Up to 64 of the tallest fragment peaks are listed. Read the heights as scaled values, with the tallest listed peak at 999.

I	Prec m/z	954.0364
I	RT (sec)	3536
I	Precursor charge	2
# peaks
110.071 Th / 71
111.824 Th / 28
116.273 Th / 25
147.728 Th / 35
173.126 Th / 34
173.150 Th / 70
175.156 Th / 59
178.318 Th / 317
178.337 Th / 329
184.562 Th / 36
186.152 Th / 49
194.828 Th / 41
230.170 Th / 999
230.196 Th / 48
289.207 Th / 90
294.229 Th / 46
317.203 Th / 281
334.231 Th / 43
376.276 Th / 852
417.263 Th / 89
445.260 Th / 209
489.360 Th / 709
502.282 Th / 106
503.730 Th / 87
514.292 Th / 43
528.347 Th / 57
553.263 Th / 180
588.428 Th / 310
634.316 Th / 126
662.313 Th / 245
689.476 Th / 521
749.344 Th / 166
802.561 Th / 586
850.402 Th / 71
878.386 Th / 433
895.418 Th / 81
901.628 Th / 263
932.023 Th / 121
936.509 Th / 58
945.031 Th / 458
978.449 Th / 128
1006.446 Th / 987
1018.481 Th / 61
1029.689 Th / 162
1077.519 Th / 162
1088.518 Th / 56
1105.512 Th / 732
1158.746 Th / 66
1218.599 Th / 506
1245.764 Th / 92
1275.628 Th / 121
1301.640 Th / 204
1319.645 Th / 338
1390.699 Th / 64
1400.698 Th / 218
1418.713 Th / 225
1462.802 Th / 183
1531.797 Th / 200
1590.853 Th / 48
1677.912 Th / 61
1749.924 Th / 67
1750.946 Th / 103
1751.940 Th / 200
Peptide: [TMT6plex]-SQGC[Carbamidomethyl]SEQVLTVLK[TMT6plex] 99%
Chemical formula: C76[13C]8H145N19[15N]2O26S; Precursor mass error: -0.9 ppm; Intensity explained: 79%; Bond coverage: 12 of 12; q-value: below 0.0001; Source protein: DNA-dependent protein kinase catalytic subunit (PRKDC, P78527); Taxon: Homo sapiens; Measured neutral mass: 1906.058 Da; Stretches of unproven order: none
Peaks accounted for:
cleaved tag	230.170
b7	1006.446
y1	376.276
b8	1105.512
y2	489.360
y5	802.561
y4	689.476
b9	1218.599
precursor-H2O^2	945.031
b6	878.386
b10	1319.645
y3	588.428
b1	317.203
y6	901.628
b4	662.313
b11	1418.713
b11-H2O	1400.698
b2	445.260
b10-H2O	1301.640
b12	1531.797
y11	1462.802
b5	749.344
y7	1029.689
a8	1077.519
a7	978.449
a4	634.316
b3	502.282
y9	1245.764
a1	289.207
a2	417.263

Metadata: The sample material stems from Homo sapiens. The sample: material: cultured cells. The proteins underwent trypsin digestion. Run on Orbitrap Fusion Lumos, fragmented with HCD.